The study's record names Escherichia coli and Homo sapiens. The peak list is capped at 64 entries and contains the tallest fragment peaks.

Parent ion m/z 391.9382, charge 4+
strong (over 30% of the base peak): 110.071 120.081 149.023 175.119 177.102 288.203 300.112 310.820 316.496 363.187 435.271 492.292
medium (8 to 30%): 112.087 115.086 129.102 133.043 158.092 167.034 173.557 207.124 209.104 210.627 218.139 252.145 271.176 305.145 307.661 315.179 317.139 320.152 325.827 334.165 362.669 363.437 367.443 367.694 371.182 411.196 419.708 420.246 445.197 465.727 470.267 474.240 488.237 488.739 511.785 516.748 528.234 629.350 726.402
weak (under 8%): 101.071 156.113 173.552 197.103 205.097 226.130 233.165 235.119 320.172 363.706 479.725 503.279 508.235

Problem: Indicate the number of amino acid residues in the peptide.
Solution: The peptide is 12 residues long.

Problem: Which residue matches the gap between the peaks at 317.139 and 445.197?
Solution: They sit 128.058 apart, and that matches glutamine (Q) (residue mass 128.059).

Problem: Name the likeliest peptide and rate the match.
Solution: {"C[Carbamidomethyl]RQT[Phospho]GRPHGFLR": "99%"}

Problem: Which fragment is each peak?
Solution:
492.29 y4+
288.20 y2+
110.07 imm(H)
175.12 y1+
120.08 imm(F)
435.27 y3+
300.11 b2-NH3+
177.10 int GF-CO
317.14 b2+
511.79 y9-H3PO4++
470.27 y8++
726.40 y6+
367.44 prec-H3PO4++++
271.18 y2-NH3+
207.12 int PH-CO
419.71 b7-H3PO4++
315.18 y5++
112.09 imm(R-NH3)
488.74 b8-H3PO4++ 13C
629.35 y5+
371.18 b6-H3PO4++
158.09 y1-NH3+
367.69 prec-H3PO4++++ 13C
528.23 b4-H3PO4+
133.04 a1+
488.24 b8-H3PO4++
516.75 b9-H3PO4++
218.14 y3++
445.20 b3+
101.07 imm(Q)
205.10 int GF
363.71 y6++
235.12 int PH

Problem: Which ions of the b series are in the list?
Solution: b2 and b3.

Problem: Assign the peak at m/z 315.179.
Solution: m/z 315.179 is labelled y5++, which refers to the last 5 residues (HGFLR), charge 2+.

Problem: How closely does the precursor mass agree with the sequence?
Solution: Expected m/z 391.9383; deviation -0.3 ppm.

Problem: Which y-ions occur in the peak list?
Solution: y1, y2, y3, y4, y5, y6 and y8.